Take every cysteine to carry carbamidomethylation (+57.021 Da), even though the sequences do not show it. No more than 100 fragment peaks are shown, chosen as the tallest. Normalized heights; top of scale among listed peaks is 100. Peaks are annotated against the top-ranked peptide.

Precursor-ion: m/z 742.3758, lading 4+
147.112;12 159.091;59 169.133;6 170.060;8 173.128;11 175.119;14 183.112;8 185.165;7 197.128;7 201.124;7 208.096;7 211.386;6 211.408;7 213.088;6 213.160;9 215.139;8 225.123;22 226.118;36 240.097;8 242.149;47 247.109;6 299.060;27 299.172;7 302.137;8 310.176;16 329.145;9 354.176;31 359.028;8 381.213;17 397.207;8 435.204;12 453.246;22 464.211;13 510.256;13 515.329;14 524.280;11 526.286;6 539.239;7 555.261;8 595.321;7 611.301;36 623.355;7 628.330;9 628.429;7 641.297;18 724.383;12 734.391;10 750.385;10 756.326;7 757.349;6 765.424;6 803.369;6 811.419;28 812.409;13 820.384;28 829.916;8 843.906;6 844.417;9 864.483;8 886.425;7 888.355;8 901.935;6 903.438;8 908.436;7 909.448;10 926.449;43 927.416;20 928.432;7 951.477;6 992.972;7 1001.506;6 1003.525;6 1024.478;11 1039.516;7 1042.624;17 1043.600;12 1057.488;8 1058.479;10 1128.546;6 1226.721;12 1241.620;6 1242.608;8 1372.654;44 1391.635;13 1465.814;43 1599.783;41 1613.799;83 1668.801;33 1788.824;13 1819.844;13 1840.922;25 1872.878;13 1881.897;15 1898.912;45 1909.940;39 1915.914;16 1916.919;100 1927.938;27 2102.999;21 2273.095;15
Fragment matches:
mz,ion
147.112,y1 +K
310.176,y2 +Y
381.213,y3 +A
510.256,y4 +E
611.301,y5 +T
724.383,y6 +L
811.419,y7 +S
926.449,y8 +D
1039.516,y9 +L
803.369,y14++
1819.844,y16 +TL
1916.919,y17 +P
2102.999,y18 +W
2273.095,y20 +AV
242.149,b2 +IQ
595.321,b5 +PQQ
765.424,b7 +VA
864.483,b8 +V
1613.799,b14
1840.922,b16 +IN
1927.938,b17 +S
397.207,y7-H2O++
908.436,y8-H2O
1898.912,y17-H2O
1128.546,y20-NH3++
1241.620,y22-H2O++
225.123,b2-NH3
1909.940,b17-H2O
173.128,int. SL-CO
183.112,int. SL-H2O
185.165,int. LV-CO
197.128,int. TL-H2O
201.124,int. SL
213.160,int. LV
215.139,int. TL
226.118,int. QP
299.172,int. QVA
302.137,int. TEA
354.176,int. QPQ
453.246,int. PQQV
524.280,int. PQQVA
159.091,immonium W
Suggested sequence: IQPQQVAVWPTLVDINSLDSLTEAYK plus a calcium ion in place of two protons (+37.947 Da), site not determined (confidence 0.90)
Precursor neutral mass: 2965.474 Da

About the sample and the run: The biological material was derived from Cricetulus griseus. The sample: strain: CHO cells; material: cells; extract: membrane fraction. Digestion protease: trypsin. Analysis was carried out on Q Exactive HF. Charge deconvolution was applied to those fragments whose charge was readable.